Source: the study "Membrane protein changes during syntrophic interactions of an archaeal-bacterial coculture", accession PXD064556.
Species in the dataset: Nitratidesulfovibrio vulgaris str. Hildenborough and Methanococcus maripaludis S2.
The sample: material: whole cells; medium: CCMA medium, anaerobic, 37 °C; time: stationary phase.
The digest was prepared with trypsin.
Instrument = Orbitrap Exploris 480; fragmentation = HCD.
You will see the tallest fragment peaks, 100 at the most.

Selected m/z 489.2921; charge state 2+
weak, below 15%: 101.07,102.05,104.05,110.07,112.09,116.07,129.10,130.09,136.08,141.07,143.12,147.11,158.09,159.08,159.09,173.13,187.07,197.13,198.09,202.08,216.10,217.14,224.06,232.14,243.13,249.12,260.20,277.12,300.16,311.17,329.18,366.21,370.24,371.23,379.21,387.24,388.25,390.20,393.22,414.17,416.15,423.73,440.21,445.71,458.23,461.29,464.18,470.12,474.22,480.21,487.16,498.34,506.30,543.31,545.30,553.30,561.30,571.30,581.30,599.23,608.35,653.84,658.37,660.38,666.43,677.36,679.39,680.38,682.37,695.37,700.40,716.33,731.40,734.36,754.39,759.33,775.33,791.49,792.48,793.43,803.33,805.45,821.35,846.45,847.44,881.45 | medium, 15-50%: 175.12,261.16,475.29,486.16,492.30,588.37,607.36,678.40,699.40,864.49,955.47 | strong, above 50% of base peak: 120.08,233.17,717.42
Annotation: 101.07 imm(Q), 102.05 imm(E), 120.08 imm(F), 129.10 y1-H2O, 130.09 y1-NH3, 147.11 y1, 198.09 int(SQ-H2O), 216.10 int(SQ), 233.17 a2, 243.13 int(EL), 249.12 int(FE-CO), 260.20 y2, 261.16 b2, 277.12 int(FE), 311.17 int(LSQ-H2O), 329.18 int(LSQ), 371.23 y3-NH3, 388.25 y3, 390.20 b3, 458.23 int(ELSQ), 475.29 y4, 588.37 y5, 699.40 y6-H2O, 700.40 y6-NH3, 717.42 y6, 864.49 y7
Possible peptides:
  LFELSQLK [confident, 99%]
Mass error: +10.5 ppm | Share of listed intensity explained: 55% | Source protein: DNA repair protein RecN (recN, Q728Y9) | Neutral mass: 976.570 Da | Order not fixed by the main ion series: none